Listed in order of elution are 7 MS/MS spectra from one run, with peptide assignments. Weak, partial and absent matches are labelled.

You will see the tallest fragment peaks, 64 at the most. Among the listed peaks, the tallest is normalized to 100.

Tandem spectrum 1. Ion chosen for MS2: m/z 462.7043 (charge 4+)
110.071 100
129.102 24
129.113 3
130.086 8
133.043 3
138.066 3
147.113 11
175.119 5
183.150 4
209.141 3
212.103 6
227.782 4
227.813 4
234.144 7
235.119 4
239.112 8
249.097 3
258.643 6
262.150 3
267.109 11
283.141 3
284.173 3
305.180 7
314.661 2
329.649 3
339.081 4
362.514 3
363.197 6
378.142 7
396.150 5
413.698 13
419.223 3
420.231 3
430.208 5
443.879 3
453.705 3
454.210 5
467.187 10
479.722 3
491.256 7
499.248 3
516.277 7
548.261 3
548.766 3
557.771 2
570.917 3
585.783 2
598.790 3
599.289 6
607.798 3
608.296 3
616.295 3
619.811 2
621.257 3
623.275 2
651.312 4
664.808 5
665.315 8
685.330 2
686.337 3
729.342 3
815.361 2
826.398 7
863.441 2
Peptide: HPLDHEC[Carbamidomethyl]SGEGHQTSR with an M+1 precursor, probability 95%
Modifications: carbamidomethylation on C7 | Chemical formula: C73H111N27O28S | Calculated mass: 1845.7813 Da | Matched intensity: 36% | Backbone bonds with an ion: 9 of 15 | Neutral mass: 1846.788 Da (M+1 peak)
Explained peaks: 110.071 (Imm-H), 491.256 (y4), 363.197 (y3), 175.119 (y1), 235.119 (b2), 686.337 (y6 13C), 729.342 (b6), 133.043 (Imm-C(cam)), 479.722 (y9 2+), 262.150 (y2), 129.113 (Imm-R), 314.661 (y5 2+), 685.330 (y6)

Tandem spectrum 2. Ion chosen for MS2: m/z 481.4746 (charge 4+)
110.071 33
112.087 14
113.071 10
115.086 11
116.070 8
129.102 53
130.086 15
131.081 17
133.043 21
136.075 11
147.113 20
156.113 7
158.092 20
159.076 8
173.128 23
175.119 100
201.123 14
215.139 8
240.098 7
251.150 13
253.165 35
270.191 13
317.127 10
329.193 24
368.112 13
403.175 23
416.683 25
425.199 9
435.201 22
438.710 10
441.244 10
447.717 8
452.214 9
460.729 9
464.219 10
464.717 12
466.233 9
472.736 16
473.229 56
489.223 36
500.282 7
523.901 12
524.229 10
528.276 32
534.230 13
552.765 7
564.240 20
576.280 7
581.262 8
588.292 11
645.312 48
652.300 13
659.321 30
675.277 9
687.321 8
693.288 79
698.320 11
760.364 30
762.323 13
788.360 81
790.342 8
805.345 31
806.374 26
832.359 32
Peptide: SNKN[Deamidated]GGNQEVEIAHC[Carbamidomethyl]HK, probability 40%; SN[Deamidated]KNGGNQEVEIAHC[Carbamidomethyl]HK, probability 15%; SNKNGGN[Deamidated]QEVEIAHC[Carbamidomethyl]HK, probability 5%
Neutral mass: 1921.869 Da
Explained peaks under the best match: 788.360 (y14-H2O 2+), 129.102 (y1-H2O), 110.071 (Imm-H), 133.043 (Imm-C(cam)), 147.113 (y1), 564.240 (y4-NH3), 130.086 (y1-NH3), 652.300 (y5), 438.710 (y7-H2O 2+), 447.717 (y7 2+), 581.262 (y4), 552.765 (y9-H2O 2+)

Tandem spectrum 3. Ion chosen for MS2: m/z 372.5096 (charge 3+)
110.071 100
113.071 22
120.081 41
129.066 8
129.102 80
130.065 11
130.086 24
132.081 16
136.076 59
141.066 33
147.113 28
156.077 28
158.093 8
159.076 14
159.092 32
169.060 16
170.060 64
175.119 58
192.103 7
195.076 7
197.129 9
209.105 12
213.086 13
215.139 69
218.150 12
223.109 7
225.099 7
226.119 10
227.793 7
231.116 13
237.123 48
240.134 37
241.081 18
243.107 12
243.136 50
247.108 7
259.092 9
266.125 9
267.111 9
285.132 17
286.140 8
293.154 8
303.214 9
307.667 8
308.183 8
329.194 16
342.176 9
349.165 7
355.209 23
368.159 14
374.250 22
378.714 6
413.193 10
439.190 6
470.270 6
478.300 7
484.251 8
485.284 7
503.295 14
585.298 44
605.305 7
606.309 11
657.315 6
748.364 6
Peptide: WNTEDKVSH, probability 75%
Neutral mass: 1114.507 Da
Explained peaks: 110.071 (Imm-H), 585.298 (y5), 159.092 (Imm-W), 156.077 (y1), 243.107 (y2), 342.176 (y3), 293.154 (y5 2+), 225.099 (y2-H2O), 470.270 (y4)

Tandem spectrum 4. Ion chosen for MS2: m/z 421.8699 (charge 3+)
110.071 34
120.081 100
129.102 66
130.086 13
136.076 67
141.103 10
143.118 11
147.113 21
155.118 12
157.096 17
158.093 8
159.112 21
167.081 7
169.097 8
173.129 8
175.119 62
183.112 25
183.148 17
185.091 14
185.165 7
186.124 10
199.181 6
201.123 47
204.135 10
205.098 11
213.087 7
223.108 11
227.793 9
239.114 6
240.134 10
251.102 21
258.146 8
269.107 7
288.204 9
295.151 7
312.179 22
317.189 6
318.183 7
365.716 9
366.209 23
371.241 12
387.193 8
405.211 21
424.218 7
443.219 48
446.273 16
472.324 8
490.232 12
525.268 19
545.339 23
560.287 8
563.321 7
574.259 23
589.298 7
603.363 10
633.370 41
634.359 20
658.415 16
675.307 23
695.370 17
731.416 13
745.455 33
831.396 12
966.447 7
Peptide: SYT[Dehydrated]VGVTMMHR, probability 85%
Modifications: dehydration on T3 | Chemical formula: C54H86N16O15S2 | Calculated mass: 1262.5900 Da | Error: -1.7 ppm | Matched intensity: 32% | Backbone bonds with an ion: 8 of 10 | Neutral mass: 1262.588 Da
Explained peaks: 136.076 (Imm-Y), 175.119 (y1), 443.219 (y3), 110.071 (Imm-H), 574.259 (y4), 675.307 (y5), 312.179 (y2), 251.102 (b2), 831.396 (y7), 490.232 (b5), 223.108 (a2), 240.134 (T[Dehydrated]VG internal), 158.093 (y1-NH3), 258.146 (GVT internal), 589.298 (b6), 295.151 (y2-NH3)

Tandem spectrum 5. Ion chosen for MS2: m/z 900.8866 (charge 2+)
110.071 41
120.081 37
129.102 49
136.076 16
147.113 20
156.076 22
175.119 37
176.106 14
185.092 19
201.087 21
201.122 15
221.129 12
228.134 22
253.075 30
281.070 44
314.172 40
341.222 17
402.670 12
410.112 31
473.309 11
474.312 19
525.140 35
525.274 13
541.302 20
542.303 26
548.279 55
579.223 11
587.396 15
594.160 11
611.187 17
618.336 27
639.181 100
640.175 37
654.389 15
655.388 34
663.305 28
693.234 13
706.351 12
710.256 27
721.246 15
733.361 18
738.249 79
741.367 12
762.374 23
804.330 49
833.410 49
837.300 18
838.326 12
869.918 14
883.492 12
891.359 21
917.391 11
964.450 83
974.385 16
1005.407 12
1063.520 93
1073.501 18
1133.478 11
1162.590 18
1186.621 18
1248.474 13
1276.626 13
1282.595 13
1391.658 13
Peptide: C[Pyro-carbamidomethyl]HEDNVVMAVDSATNR, probability 75%
Neutral mass: 1799.759 Da
Explained peaks: 639.181 (b5), 1063.520 (y10), 964.450 (y9), 738.249 (b6), 548.279 (y5), 833.410 (y8), 281.070 (b2), 110.071 (Imm-H), 175.119 (y1), 525.140 (b4), 410.112 (b3), 253.075 (a2), 663.305 (y6), 710.256 (a6), 762.374 (y7), 1162.590 (y11), 611.187 (a5), 1391.658 (y13), 1276.626 (y12)

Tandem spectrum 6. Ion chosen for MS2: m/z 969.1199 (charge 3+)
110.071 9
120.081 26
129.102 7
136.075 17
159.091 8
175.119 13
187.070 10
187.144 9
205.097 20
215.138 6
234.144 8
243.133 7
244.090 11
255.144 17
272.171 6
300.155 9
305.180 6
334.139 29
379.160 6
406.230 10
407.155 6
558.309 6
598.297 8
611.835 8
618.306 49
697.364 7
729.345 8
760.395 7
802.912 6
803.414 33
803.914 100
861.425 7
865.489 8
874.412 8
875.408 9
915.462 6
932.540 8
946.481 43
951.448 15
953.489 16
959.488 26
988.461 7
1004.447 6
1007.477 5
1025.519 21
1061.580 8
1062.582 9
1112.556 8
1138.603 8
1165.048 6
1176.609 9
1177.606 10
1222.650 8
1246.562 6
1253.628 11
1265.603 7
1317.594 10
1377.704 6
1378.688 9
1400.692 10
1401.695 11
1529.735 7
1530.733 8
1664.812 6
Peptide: FGELEGWAPSHYLVAEENQQPDTASK with an M+2 precursor, probability 90%
Modifications: none | Chemical formula: C129H187N33O44 | Calculated mass: 2902.3410 Da | Matched intensity: 35% | Backbone bonds with an ion: 12 of 25 | Neutral mass: 2904.338 Da (M+2 peak)
Explained peaks: 618.306 (y6), 334.139 (b3), 120.081 (Imm-F), 205.097 (b2), 136.075 (Imm-Y), 406.230 (y4), 1317.594 (y12), 875.408 (y8 13C), 300.155 (GEL internal), 110.071 (Imm-H), 874.412 (y8), 234.144 (y2), 729.345 (y7-NH3), 1530.733 (y14 13C), 159.091 (Imm-W), 598.297 (PSHYL internal), 697.364 (PSHYLV internal), 1529.735 (y14), 988.461 (y9), 129.102 (y1-H2O), 1246.562 (y11), 305.180 (y3), 1007.477 (y18 2+)

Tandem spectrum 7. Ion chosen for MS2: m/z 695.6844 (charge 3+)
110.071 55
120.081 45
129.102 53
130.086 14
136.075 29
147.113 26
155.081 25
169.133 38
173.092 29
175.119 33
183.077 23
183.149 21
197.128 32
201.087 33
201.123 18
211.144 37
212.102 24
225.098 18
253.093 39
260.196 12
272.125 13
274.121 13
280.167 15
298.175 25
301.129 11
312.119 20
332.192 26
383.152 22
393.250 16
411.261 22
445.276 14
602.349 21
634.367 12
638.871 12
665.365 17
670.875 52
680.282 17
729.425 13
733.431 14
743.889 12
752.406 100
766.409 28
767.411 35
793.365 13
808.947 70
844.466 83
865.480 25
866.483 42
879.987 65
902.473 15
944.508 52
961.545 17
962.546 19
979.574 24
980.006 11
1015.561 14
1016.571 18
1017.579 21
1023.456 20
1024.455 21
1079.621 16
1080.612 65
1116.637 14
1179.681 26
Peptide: FRC[Carbamidomethyl]DTLTEVDLVDLMKK with an M+2 precursor, probability 85%
Modifications: carbamidomethylation on C3 | Chemical formula: C90H151N23O29S2 | Calculated mass: 2082.0489 Da | Matched intensity: 18% | Backbone bonds with an ion: 7 of 16 | Neutral mass: 2084.031 Da (M+2 peak)
Explained peaks: 129.102 (y1-H2O), 944.508 (y8-NH3), 120.081 (Imm-F), 147.113 (y1), 1024.455 (b8 13C), 1023.456 (b8), 962.546 (y8 13C), 961.545 (y8), 680.282 (b5), 733.431 (y6), 130.086 (y1-NH3), 793.365 (b6), 634.367 (y5)

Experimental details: The sample was prepared from Mus musculus. The study asks how changes in global protein synthesis rates alter protein degradation and dilution rates in mammalian cells. It combines live-cell imaging and modelling with label-free proteomics of mouse fibroblasts (NIH/3T3) and mouse embryonic stem cells (CGR8) treated with cycloheximide or DMSO vehicle. Enzyme used for proteolysis: trypsin. Mass spectrometer Orbitrap Exploris 480, fragmentation HCD.